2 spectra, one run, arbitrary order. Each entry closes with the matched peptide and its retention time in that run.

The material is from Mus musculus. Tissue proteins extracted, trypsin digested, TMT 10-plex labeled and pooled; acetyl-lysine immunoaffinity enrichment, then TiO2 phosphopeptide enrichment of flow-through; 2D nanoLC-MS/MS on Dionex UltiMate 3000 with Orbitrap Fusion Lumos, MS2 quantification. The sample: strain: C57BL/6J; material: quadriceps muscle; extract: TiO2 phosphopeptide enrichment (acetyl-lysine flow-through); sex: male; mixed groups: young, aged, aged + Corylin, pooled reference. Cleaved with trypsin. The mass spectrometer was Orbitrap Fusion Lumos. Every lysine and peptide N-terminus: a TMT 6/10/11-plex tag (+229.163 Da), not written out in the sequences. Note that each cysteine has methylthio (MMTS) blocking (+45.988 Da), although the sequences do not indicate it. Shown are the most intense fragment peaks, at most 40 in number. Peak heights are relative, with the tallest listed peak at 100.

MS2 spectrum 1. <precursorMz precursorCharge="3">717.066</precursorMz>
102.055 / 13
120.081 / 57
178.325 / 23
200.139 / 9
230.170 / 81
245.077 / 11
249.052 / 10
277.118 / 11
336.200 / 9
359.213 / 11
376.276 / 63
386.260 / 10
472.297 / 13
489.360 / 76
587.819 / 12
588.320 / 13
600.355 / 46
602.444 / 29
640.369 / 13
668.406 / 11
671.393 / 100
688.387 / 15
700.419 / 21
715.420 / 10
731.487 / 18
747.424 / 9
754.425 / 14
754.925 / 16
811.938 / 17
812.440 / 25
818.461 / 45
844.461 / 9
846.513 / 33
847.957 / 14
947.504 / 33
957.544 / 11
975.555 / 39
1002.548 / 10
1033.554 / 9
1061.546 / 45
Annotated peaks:
489.360 y2
602.444 y3
731.487 y4
846.513 y5
975.555 y6
359.213 b1
472.297 b2
600.355 b3
671.393 b4
818.461 b5
947.504 b6
1061.546 b7
957.544 y6-18
1033.554 a7
245.077 int ED
277.118 int FE
715.420 int DEIK
102.055 imm E
120.081 imm F
230.170 intact tag
Rank 1: ELQAFENIEDEIKL - 0.99
Eluted at 80.5 min

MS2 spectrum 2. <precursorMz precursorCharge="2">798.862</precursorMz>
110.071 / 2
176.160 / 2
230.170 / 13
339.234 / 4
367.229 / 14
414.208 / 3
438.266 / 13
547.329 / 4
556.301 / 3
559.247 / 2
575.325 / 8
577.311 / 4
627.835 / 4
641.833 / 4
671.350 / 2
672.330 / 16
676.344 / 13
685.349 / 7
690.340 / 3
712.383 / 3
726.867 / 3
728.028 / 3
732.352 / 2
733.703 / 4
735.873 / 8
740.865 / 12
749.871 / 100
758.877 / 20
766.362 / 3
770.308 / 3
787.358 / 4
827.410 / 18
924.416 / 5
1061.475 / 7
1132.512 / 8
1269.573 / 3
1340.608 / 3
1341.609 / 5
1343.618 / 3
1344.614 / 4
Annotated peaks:
770.308 y6
367.229 b1
438.266 b2
575.325 b3
712.383 b4
827.410 b5
414.208 b5^2
577.311 b8^2
641.833 b9^2
559.247 y5-98
672.330 y6-98
787.358 y7-98
924.416 y8-98
1061.475 y9-98
1132.512 y10-98
676.344 b10-98^2
339.234 a1
547.329 a3
749.871 precursor-98^2
110.071 imm H
230.170 intact tag
Rank 1: HAHHDLGRES[+79.9663]E - 0.99
Eluted at 9.8 min